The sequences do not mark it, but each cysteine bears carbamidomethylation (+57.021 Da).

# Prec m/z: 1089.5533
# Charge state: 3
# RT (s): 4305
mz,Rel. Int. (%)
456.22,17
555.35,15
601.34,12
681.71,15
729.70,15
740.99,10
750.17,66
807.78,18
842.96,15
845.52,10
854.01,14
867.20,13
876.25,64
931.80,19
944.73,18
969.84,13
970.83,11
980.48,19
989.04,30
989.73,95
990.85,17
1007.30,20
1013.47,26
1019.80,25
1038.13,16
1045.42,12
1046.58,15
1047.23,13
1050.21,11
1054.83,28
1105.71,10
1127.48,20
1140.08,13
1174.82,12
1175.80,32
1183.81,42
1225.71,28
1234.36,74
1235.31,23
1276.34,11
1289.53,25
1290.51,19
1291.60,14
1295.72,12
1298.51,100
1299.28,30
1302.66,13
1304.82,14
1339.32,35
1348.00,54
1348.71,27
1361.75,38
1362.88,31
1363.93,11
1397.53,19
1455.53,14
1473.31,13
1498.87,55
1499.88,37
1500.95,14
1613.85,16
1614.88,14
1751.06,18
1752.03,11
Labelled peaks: 456.22 -> b4-18 | 555.35 -> b5-18 | 601.34 -> y5 | 681.71 -> y12^2 | 729.70 -> y6 | 750.17 -> y13^2 | 807.78 -> y14^2 | 867.20 -> y15-18^2 | 876.25 -> y15^2 | 944.73 -> b16-18^2 | 989.04 -> y17^2 | 989.73 -> y8 | 990.85 -> y8 M+1 | 1046.58 -> b18^2 or y18^2 | 1174.82 -> y20-18^2 | 1175.80 -> y10 | 1183.81 -> y20^2 | 1234.36 -> y21^2 | 1298.51 -> y22^2 | 1304.82 -> y11 | 1348.00 -> y23^2 | 1361.75 -> y12 | 1362.88 -> y12 M+1 | 1397.53 -> y24^2 | 1498.87 -> y13 | 1499.88 -> y13 M+1 | 1613.85 -> y14 | 1614.88 -> y14 M+1 | 1751.06 -> y15 | 1752.03 -> y15 M+1
ID: ETQDVVKTNCDLLHDHGEADFLKSILIR
Confidence in the match: 99%
Modified residues: only the fixed ones
Chemical formula: C141H228N40O47S
Calculated mass: 3265.6401 Da
Precursor mass error: -0.6 ppm
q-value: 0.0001
Protein match: Albumin (ALB, P19121)
Protein positions: 411-438
Taxon: Gallus gallus
Order not fixed by the main ion series: E1-D4, N9-D11, A19-D20, F21-L22, S24-R28

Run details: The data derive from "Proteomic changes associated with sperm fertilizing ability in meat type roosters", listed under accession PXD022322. The analysed material came from Gallus gallus. Sample conditions: material: spermatozoa. Proteolytic enzyme: trypsin. Instrument = LTQ Orbitrap Velos. MS2 resolution: low (0.5 m/z tolerance).